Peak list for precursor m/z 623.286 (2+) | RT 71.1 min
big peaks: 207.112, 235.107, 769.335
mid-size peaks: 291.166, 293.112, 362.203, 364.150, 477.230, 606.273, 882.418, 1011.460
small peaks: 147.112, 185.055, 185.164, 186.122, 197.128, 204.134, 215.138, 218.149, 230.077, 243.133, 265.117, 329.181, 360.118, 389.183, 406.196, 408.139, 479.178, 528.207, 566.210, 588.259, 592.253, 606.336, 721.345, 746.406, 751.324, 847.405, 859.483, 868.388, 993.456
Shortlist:
1. AYEIYEDASGK (confidence 99%)
Formula: C55H80N12O21 | Theoretical neutral mass: 1244.5561 Da | Backbone bonds with an ion: 9 of 10 | Precursor neutral mass: 1244.557 Da
Interpreted peaks: 147.112 y(1)+, 186.122 y(2)-H2O+, 204.134 y(2)+, 207.112 a(2)+, 215.138 int EI-CO, 235.107 b(2)+, 243.133 int EI, 265.117 int YE-CO, 291.166 y(3)+, 293.112 int YE, 362.203 y(4)+, 364.150 b(3)+, 406.196 int YEI, 408.139 int YED, 477.230 b(4)+, 479.178 int YEDA, 588.259 y(6)-H2O+, 606.273 y(6)+, 751.324 b(6)-H2O+, 769.335 b(6)+, 882.418 y(8)+, 993.456 y(9)-H2O+, 1011.460 y(9)+

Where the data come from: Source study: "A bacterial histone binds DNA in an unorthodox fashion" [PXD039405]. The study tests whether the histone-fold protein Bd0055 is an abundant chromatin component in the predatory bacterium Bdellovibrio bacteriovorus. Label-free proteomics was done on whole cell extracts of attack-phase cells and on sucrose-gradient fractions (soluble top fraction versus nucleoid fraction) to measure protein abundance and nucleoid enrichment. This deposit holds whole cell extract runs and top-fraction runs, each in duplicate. Sample details: organism: Bdellovibrio bacteriovorus; material: cells; extract: whole cell extract; method: Q Exactive, HCD, 120 min gradient. The protease used was trypsin. Frag. method: HCD.